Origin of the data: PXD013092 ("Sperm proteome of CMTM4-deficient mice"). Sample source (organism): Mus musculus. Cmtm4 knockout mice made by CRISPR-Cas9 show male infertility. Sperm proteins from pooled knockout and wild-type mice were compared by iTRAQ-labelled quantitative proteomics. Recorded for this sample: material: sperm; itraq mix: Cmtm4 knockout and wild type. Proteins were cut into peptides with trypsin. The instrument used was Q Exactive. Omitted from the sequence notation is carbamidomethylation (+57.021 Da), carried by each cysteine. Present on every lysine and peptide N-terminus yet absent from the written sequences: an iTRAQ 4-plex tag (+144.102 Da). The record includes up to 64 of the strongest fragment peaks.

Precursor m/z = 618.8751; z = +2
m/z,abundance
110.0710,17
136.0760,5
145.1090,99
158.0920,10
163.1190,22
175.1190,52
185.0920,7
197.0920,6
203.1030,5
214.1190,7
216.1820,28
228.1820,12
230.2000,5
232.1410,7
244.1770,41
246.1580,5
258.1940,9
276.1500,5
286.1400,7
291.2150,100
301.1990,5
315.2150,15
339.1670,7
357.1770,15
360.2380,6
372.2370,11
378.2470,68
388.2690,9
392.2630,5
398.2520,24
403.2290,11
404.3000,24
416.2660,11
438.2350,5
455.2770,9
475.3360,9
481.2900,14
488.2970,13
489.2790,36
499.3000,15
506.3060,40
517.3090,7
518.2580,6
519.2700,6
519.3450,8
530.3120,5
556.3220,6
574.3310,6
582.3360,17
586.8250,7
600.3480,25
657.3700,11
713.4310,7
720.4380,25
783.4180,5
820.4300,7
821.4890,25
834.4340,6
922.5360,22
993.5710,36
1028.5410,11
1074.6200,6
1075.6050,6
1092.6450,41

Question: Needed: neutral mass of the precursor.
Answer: First m/z − 1.00728, then × 2: 1235.736 Da.

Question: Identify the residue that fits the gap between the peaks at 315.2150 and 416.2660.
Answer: The difference is 101.0510, which corresponds to threonine (T), residue mass 101.0477.

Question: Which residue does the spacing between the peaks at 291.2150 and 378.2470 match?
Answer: Observed 87.0320, residue mass 87.0320, matched to serine (S).

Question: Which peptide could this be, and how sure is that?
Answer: VATTTIQSK
Confidence: very high, 99%
Alternatives: none

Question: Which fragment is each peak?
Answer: 145.1090: intact tag, 185.0920: internal-TT-18, 203.1030: internal-TT, 216.1820: a1, 244.1770: b1, 291.2150: y1, 315.2150: b2, 360.2380: y2-18, 378.2470: y2, 388.2690: a3, 398.2520: b3-18, 416.2660: b3, 488.2970: y3-18, 489.2790: y3-17, 499.3000: b4-18, 506.3060: y3, 517.3090: b4, 600.3480: b5-18, 713.4310: b6-18, 720.4380: y5, 821.4890: y6, 922.5360: y7, 993.5710: y8

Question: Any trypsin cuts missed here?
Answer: None present.

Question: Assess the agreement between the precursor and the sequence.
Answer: The error is +2.2 ppm relative to the theoretical m/z of 618.8737.